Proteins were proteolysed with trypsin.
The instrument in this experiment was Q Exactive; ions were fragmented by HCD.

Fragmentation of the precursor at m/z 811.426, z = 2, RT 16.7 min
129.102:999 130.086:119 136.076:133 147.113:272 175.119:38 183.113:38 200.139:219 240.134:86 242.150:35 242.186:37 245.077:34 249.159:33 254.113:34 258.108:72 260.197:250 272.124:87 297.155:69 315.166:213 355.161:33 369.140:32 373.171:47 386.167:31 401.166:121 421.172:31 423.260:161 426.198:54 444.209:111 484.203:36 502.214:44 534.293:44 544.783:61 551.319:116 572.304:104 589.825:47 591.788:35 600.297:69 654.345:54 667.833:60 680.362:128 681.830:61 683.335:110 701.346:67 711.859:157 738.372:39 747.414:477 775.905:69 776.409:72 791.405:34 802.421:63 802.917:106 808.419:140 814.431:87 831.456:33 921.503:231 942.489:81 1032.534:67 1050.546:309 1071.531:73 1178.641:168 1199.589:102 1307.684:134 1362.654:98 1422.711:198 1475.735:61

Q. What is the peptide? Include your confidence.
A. AKDEKELQEQYLK
Assignment confidence: almost certain

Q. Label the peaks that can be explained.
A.
mz,ion
129.102,y1-H2O
130.086,y1-NH3
136.076,imm. Y
147.113,y1
183.113,b2-NH3
200.139,b2
242.150,int. LQ
242.186,y2-H2O
245.077,int. DE
258.108,int. QE
260.197,y2
297.155,b3-H2O
315.166,b3
355.161,int. KDE-H2O
373.171,int. KDE
386.167,int. QEQ
421.172,int. EQY
423.260,y3
426.198,b4-H2O
444.209,b4
502.214,int. DEKE
534.293,y4-NH3
551.319,y4
572.304,b5
589.825,y9++
591.788,b10-NH3++
600.297,b10++
654.345,y10++
680.362,y5
681.830,b11++
683.335,b6-H2O
701.346,b6
711.859,y11++
738.372,b12++
775.905,y12++
776.409,y12++ iso1
802.421,prec-H2O++
802.917,prec-NH3++
808.419,y6
814.431,b7
921.503,y7
942.489,b8
1032.534,y8-H2O
1050.546,y8
1071.531,b9
1178.641,y9
1199.589,b10
1307.684,y10
1362.654,b11
1422.711,y11
1475.735,b12

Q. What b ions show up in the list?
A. b2, b3, b4, b5, b6, b7, b8, b9, b10, b11 and b12.

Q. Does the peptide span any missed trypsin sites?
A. After K2 and K5; 2 in total.